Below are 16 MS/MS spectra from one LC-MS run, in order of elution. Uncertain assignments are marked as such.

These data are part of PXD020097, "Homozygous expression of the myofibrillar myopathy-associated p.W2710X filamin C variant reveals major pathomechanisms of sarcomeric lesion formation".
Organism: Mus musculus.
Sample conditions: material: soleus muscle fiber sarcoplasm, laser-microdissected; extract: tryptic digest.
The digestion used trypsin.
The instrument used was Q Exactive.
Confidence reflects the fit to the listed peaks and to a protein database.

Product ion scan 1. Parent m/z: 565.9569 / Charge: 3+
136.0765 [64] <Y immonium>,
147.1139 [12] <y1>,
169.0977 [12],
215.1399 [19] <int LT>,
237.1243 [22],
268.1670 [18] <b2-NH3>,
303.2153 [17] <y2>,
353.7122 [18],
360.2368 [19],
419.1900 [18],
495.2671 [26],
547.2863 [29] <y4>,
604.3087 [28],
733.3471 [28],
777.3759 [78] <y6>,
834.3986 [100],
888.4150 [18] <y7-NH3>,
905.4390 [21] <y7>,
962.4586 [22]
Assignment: (+57.02)-VKELTYQTEEDRK
Probability: 60%
Lower-ranked matches: -

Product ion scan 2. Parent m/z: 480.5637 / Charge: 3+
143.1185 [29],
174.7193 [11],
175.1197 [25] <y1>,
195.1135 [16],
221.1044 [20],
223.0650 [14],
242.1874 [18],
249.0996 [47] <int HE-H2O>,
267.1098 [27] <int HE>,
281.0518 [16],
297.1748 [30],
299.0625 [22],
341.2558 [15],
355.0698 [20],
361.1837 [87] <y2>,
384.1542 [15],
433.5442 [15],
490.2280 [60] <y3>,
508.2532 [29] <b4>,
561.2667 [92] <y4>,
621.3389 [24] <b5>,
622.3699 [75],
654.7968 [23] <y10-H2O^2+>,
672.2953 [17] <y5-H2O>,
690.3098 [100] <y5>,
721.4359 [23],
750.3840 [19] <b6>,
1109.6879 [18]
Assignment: IQHELEEAEE(+57.02)R
Probability: 35%
Lower-ranked matches: LQHELEEAEE(+57.02)R 35%

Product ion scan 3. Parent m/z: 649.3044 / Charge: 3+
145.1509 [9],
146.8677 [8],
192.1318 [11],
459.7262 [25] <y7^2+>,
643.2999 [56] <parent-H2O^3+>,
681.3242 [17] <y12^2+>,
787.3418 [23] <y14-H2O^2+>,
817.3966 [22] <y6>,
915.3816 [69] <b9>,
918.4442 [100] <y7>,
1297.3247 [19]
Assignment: RPTDDGGSEITGYH(+57.02)VER
Probability: 30%
Lower-ranked matches: RPTDDGGSEITGYHVE(+57.02)R 5%

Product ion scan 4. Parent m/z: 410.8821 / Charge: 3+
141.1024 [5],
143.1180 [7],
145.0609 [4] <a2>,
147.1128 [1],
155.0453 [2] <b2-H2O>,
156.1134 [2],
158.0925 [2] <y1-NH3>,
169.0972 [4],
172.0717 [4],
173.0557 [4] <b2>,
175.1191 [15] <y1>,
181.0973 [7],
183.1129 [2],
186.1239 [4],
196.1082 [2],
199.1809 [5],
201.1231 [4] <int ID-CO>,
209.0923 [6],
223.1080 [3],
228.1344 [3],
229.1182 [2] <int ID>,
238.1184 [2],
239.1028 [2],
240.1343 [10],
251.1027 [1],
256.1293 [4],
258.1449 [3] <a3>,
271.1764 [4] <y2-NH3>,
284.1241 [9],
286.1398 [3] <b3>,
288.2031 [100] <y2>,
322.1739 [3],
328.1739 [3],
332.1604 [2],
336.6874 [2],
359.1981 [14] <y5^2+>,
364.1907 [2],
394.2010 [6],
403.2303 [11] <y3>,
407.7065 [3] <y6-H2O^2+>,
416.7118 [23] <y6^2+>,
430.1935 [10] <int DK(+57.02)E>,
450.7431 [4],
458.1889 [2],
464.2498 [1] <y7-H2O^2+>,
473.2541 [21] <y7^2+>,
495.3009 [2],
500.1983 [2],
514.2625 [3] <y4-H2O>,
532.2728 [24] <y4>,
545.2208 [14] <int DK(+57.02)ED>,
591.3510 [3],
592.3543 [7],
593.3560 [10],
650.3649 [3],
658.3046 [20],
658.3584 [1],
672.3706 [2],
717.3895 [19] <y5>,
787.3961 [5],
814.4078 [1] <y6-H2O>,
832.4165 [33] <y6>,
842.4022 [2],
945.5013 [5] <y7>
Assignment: DGIIDK(+57.02)EDLR
Probability: 75%
Lower-ranked matches: -

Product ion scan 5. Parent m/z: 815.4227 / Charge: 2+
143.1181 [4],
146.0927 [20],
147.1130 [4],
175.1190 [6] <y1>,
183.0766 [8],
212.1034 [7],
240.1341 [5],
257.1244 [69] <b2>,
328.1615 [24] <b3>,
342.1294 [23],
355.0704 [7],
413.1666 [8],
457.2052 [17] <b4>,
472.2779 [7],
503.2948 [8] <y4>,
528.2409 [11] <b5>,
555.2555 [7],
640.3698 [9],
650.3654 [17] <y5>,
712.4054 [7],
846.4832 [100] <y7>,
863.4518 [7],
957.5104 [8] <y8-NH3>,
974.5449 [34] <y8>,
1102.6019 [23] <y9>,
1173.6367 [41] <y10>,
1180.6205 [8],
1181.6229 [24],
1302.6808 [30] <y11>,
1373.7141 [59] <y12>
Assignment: (+57.02)-AQAEAQQPVFNTLR
Probability: 70%
Lower-ranked matches: -

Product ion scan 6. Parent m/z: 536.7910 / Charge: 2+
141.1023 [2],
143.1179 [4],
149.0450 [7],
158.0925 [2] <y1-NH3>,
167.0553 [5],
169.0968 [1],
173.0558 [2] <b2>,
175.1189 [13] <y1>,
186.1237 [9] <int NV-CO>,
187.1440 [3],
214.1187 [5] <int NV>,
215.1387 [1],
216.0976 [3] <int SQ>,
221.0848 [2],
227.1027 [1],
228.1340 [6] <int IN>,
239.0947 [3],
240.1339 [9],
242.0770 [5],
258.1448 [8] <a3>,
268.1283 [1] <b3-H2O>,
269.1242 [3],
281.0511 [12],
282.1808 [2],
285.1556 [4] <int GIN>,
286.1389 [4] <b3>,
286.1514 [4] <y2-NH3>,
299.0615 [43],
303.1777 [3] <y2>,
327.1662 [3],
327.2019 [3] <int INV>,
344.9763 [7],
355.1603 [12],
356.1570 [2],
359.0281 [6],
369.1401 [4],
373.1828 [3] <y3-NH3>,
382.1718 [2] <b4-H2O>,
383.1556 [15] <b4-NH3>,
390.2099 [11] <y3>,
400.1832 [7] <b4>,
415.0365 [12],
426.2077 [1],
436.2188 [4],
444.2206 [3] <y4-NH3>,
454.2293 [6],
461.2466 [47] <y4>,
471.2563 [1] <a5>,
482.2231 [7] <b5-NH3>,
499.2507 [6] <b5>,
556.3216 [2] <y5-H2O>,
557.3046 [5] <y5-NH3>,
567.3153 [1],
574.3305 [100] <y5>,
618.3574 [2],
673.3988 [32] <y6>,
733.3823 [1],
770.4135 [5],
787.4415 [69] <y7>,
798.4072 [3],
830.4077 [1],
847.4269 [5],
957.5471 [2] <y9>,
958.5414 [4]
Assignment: N(+0.98)GINVIASQR
Probability: 99%
Lower-ranked matches: -
Monoisotopic mass: 1071.5673 Da
Error: +0.2 ppm

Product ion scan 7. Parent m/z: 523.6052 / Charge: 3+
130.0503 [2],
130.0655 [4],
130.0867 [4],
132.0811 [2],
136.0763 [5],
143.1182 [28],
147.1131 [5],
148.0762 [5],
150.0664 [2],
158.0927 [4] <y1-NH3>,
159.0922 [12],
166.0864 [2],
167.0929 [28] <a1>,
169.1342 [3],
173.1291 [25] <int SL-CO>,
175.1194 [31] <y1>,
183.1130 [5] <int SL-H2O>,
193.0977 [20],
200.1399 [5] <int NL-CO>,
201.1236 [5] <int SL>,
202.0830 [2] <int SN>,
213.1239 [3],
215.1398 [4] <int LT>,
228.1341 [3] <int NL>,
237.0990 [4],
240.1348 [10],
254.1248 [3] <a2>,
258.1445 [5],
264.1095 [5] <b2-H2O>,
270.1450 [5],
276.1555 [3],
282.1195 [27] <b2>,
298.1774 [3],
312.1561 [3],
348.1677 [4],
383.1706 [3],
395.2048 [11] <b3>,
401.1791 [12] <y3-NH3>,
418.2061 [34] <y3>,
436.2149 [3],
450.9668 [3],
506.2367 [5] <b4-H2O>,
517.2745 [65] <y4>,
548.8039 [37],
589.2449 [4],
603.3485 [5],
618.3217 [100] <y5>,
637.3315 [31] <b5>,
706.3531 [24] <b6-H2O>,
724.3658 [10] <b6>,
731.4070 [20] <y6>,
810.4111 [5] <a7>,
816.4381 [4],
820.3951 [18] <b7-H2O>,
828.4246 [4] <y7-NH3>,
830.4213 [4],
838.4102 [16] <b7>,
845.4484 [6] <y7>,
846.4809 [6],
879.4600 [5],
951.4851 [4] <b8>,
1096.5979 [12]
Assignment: H(+57.02)SLELSNLTVQDR
Probability: 40%
Lower-ranked matches: (+57.02)-HSLELSNLTVQDR 30%

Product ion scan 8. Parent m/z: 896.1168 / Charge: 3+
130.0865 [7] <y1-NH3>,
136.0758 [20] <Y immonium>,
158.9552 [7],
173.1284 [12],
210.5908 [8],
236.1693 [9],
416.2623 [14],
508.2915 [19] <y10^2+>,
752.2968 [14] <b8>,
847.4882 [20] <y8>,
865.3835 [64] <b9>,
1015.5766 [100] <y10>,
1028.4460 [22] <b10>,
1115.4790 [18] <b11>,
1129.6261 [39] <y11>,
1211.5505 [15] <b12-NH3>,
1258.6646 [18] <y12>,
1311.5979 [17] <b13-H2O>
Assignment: NAAHEDGGIYSLTVENPAGTK(+27.99)TVSVK
Probability: 40%
Lower-ranked matches: -

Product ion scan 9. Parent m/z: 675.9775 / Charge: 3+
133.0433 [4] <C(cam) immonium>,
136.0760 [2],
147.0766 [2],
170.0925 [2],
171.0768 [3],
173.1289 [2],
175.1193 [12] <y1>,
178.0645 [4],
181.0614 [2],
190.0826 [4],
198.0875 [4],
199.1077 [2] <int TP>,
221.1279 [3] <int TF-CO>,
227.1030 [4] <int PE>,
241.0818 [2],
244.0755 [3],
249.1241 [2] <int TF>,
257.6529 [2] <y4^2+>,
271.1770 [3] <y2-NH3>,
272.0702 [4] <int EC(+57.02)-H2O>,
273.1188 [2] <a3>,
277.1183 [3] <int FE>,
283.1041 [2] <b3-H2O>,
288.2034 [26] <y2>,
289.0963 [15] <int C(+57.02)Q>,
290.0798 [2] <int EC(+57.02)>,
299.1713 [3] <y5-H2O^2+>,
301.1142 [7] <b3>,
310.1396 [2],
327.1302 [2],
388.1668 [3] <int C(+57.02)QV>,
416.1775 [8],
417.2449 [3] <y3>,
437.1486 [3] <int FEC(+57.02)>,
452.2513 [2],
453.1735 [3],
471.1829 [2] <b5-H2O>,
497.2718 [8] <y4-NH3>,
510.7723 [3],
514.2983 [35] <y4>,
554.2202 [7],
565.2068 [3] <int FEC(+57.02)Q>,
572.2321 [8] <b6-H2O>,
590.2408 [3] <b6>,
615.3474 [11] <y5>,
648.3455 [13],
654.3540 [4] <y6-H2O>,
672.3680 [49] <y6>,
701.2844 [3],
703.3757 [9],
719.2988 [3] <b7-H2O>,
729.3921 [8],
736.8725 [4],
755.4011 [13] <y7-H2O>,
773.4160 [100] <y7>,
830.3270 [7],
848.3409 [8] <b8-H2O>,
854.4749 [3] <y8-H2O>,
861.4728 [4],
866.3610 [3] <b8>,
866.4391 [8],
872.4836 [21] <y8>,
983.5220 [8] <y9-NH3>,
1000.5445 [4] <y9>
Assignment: N(+0.98)GQSTTFEC(+57.02)QVTGTPEIR
Probability: 98%
Lower-ranked matches: -
Monoisotopic mass: 2024.9109 Da
Error: -0.1 ppm

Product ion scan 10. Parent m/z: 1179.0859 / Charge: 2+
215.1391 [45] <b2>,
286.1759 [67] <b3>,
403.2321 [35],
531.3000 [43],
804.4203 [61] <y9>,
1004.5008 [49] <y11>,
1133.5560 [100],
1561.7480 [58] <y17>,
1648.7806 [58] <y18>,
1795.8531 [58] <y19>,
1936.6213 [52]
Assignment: TLAYLFSGAQTAEAEASSGGAAK(+27.99)K
Probability: 25%
Lower-ranked matches: TLAYLFSGAQTAEAEASS(+27.99)GGAAKK 5%; TLAYLFSGAQTAEAEAS(+27.99)SGGAAKK 5%

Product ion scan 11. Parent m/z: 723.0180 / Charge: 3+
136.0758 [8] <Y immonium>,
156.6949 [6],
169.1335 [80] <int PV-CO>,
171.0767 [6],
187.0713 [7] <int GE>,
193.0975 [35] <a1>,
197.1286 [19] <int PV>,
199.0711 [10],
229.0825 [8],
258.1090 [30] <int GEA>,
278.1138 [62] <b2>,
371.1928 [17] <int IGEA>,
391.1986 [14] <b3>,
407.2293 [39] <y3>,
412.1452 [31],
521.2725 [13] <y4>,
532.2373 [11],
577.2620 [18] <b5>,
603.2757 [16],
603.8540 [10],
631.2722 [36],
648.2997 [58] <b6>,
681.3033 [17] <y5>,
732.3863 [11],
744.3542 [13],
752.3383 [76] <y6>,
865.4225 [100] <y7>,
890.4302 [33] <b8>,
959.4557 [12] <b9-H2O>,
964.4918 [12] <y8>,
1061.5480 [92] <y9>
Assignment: (+57.02)-YGIGEALESEPVIAC(+57.02)NPYK
Probability: 70%
Lower-ranked matches: -

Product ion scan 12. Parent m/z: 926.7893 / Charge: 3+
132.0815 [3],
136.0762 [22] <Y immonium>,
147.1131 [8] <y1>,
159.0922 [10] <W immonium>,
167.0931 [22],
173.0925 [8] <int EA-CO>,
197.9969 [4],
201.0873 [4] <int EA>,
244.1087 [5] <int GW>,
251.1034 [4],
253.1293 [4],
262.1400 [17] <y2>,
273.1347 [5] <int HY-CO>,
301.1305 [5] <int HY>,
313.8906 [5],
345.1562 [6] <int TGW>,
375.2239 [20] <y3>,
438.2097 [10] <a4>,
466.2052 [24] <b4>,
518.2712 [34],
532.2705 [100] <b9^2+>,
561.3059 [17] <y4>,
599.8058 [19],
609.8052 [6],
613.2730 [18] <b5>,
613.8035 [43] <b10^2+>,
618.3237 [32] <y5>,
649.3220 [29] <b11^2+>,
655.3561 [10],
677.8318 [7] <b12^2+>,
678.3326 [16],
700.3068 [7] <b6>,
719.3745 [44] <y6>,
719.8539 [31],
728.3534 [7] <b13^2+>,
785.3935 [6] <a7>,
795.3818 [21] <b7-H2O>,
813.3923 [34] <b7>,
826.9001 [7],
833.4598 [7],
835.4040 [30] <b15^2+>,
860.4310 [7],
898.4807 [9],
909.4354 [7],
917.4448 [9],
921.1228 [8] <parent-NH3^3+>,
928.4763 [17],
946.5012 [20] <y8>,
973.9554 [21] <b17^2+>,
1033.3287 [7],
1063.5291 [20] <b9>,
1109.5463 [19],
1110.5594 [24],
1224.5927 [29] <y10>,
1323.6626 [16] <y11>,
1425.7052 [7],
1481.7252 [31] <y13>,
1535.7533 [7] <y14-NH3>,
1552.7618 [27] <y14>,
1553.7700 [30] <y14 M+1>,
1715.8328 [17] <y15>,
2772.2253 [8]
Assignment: (+57.02)-AEAHFSLIHYAGTVDYNITGWLDK
Probability: 45%
Lower-ranked matches: AEAH(+57.02)FSLIHYAGTVDYNITGWLDK 30%

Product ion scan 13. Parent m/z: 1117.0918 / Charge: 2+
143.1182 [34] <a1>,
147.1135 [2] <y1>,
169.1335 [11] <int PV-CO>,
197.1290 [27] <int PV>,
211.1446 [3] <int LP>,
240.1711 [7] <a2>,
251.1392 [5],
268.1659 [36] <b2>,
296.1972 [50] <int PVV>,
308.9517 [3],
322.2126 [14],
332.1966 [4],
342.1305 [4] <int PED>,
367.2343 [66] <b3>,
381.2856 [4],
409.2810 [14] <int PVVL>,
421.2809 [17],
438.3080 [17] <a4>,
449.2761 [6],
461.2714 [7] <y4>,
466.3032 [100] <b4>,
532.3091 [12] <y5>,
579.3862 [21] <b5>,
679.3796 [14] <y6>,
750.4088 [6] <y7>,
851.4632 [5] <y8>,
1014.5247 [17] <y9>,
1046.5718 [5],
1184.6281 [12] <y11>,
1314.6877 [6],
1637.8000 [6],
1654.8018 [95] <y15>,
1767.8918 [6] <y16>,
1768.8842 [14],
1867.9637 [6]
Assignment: (+57.02)-IPVVLPEDEGIYTAFASNIK
Probability: 70%
Lower-ranked matches: -

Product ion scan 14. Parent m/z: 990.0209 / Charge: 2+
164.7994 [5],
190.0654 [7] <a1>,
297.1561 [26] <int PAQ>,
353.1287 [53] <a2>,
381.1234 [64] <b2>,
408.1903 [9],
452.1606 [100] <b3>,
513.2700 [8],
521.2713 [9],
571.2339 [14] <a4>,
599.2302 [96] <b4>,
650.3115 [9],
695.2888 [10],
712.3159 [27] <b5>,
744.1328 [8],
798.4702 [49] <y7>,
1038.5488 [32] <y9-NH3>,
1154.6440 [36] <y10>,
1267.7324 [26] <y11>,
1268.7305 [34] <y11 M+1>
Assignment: (+57.02)-C(+57.02)YAFLLVQEPAQIIEK
Probability: 40%
Lower-ranked matches: -

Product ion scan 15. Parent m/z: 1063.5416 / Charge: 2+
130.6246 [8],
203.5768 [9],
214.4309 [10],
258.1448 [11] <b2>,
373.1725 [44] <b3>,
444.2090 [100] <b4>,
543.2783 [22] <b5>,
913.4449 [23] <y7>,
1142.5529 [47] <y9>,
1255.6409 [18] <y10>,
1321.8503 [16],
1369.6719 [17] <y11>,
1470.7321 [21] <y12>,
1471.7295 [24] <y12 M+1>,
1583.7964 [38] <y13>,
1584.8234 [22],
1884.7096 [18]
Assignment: (+57.02)-SLDAVITNLTQGEEYLFR
Probability: 70%
Lower-ranked matches: -

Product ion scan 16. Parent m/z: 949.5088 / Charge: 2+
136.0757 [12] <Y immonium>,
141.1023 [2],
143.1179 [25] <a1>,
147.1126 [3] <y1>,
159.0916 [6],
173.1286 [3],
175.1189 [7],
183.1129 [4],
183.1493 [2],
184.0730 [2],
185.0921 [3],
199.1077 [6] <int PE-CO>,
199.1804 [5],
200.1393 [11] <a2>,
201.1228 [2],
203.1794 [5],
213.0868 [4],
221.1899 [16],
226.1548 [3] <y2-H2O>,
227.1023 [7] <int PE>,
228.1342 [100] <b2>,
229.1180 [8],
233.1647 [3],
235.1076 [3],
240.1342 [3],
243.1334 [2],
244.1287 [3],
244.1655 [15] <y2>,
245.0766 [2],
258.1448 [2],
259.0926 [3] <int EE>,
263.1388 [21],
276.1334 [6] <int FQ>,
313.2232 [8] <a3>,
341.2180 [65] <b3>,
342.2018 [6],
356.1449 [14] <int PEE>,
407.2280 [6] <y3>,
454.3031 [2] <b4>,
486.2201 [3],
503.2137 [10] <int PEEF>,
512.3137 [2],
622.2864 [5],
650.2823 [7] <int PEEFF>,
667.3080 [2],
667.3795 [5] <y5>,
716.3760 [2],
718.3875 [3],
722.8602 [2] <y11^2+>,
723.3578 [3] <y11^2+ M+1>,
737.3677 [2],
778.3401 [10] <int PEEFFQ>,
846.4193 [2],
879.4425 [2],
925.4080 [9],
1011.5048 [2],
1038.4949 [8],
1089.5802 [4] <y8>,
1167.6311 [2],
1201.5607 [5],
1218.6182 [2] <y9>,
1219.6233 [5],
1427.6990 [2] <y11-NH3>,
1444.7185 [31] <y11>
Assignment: (+57.02)-LGLIPEEFFQFLYPK
Probability: 75%
Lower-ranked matches: -